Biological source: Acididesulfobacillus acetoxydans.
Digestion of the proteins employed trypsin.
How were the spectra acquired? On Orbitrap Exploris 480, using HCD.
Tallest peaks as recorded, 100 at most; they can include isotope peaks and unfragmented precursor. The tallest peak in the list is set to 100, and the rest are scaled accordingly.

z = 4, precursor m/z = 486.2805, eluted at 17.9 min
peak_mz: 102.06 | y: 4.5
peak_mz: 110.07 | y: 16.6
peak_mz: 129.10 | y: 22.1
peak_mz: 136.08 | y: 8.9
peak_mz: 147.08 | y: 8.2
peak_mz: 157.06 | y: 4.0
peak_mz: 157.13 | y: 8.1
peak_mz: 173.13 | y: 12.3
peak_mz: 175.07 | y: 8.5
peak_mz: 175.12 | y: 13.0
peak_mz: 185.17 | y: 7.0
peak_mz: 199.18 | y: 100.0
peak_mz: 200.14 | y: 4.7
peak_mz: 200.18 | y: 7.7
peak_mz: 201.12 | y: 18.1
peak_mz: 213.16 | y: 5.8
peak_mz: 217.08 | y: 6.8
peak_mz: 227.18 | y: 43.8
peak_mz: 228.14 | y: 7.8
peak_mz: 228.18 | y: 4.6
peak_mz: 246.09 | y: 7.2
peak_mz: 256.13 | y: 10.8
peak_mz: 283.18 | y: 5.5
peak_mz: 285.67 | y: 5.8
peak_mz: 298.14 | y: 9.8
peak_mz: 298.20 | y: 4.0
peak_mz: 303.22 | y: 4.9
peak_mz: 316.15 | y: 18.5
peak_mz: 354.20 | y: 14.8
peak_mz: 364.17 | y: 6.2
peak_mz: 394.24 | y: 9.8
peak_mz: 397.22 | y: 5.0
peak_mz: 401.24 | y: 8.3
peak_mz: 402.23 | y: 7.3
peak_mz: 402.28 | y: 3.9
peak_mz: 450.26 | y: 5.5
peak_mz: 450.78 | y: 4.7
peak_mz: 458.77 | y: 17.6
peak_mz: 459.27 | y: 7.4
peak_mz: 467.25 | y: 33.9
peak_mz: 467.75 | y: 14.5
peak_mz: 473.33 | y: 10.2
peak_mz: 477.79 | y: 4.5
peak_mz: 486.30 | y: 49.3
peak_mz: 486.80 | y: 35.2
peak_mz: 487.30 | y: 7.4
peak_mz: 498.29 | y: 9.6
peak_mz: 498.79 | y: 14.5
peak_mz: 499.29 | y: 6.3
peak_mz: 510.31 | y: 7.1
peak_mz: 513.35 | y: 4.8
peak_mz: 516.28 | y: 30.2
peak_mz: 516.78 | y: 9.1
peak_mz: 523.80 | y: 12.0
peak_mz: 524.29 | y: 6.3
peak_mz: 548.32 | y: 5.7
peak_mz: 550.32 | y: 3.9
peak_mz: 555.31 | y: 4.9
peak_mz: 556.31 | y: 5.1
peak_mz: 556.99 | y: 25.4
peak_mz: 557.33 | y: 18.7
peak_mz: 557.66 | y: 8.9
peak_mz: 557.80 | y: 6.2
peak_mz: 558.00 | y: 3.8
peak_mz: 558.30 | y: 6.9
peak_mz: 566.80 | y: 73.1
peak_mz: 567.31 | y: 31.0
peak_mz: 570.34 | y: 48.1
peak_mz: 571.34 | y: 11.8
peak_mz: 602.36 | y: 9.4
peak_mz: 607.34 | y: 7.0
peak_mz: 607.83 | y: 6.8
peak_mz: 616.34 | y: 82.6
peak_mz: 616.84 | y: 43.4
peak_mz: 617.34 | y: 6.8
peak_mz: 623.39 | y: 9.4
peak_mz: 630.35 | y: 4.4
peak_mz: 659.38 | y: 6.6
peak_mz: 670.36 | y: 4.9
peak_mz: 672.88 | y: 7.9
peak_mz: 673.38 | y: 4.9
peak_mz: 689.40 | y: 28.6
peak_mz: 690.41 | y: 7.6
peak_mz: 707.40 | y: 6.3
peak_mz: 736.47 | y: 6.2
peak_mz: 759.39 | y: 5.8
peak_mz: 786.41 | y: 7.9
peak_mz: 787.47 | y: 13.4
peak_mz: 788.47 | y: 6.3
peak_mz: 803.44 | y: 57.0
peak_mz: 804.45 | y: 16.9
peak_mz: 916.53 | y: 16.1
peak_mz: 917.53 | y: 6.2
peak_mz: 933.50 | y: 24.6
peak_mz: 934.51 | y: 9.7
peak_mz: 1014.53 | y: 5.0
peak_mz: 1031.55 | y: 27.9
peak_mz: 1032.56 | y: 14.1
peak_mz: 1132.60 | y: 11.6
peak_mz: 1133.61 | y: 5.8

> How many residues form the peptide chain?
Residue count: 18.

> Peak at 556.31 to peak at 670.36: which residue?
gap=114.05; residue=asparagine (N); residue mass=114.04

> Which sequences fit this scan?
SSVPGKNIIIPEHPGQIR
Confidence: 0.99

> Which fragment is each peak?
175.12: y_1 | 570.34: y_5 | 285.67: y_5++ | 707.40: y_6 | 354.20: y_6++ | 933.50: y_8 | 467.25: y_8++ | 523.80: y_9++ | 556.99: y_15+++ | 175.07: b_2 | 556.31: b_6 | 670.36: b_7 | 157.06: b_2-H2O | 256.13: b_3-H2O | 147.08: a_2 | 283.18: int. PGK | 364.17: int. PEH | 397.22: int. PGKN | 510.31: int. PGKNI | 623.39: int. PGKNII | 102.06: imm. E | 110.07: imm. H | 467.75: y_8++ M+1 | 524.29: y_9++ M+1 | 557.33: y_15+++ M+1 | 557.66: y_15+++ M+2 | 558.00: y_15+++ M+3 | 571.34: y_5 M+1 | 934.51: y_8 M+1

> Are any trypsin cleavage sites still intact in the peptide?
Missed cleavage count: 1; located after K6.

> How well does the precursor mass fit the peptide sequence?
The calculated m/z comes out at 486.2772, for an error of +6.8 ppm.

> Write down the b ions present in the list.
b2, b6 and b7.

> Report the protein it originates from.
Threonine synthase (DEACI_0848, A0A8S0XAP4), residues 398 to 415.